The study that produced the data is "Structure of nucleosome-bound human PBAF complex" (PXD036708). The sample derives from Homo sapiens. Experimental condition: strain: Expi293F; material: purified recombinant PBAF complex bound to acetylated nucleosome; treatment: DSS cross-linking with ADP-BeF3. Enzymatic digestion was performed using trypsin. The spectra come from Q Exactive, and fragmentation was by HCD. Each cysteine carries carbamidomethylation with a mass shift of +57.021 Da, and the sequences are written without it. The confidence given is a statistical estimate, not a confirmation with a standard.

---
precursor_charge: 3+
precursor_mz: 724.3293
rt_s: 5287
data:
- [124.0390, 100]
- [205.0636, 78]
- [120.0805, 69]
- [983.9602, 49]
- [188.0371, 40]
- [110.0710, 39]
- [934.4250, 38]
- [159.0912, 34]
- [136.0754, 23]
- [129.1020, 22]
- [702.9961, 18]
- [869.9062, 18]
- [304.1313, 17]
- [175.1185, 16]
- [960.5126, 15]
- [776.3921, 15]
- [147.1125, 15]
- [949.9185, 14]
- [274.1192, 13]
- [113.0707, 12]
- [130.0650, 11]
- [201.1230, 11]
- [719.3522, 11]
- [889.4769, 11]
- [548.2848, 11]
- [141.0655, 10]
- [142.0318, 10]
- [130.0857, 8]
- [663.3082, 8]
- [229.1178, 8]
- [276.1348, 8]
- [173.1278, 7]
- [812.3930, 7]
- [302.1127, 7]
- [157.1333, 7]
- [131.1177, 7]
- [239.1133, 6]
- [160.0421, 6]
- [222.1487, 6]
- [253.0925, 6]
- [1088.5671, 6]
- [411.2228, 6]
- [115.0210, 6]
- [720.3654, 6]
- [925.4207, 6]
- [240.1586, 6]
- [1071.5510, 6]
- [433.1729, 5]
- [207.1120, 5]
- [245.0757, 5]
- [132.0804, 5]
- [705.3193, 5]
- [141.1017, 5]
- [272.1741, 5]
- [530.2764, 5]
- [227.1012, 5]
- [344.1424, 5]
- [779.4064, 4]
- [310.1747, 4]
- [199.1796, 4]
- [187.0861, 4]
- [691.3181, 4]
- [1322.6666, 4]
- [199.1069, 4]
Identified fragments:
110.0710,Imm-H
120.0805,Imm-F
129.1020,y(1)-H2O
130.0857,y(1)-NH3
136.0754,Imm-Y
141.0655,b(2)-CH4SO
147.1125,y(1)
159.0912,Imm-W
201.1230,internal-VE-CO
205.0636,b(2)
229.1178,internal-VE
239.1133,internal-HT
245.0757,internal-ED
253.0925,internal-DH
274.1192,internal-DW-CO
276.1348,a(3)
302.1127,internal-DW
304.1313,b(3)
310.1747,y(2)
344.1424,internal-VED
411.2228,y(3)
433.1729,b(4)
530.2764,y(4)-H2O
548.2848,y(4)
663.3082,y(5)
702.9961,p-CH4SO^3+
705.3193,y(17)^3+
719.3522,y(12)^2+
776.3921,y(6)
812.3930,y(13)^2+
869.9062,y(14)^2+
889.4769,y(7)
925.4207,y(15)-H2O^2+
934.4250,y(15)^2+
960.5126,y(8)
983.9602,y(16)^2+
1071.5510,y(9)-NH3
1088.5671,y(9)
1322.6666,y(11)
Best match: GM(+15.99)VEDWDSFQAILDHTYK (confident, 99%)
Modified residues: oxidation on M2
Calculated monoisotopic mass: 2169.9677 Da
Intensity explained: 68%
Bond coverage: 16 of 17
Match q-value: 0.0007
Protein: Actin-like protein 6A (ACTL6A, O96019)
Species: Homo sapiens
Observed mass: 2169.966 Da
Specificity: one end was not made by the enzyme
Residues whose order the peaks leave open: S8-F9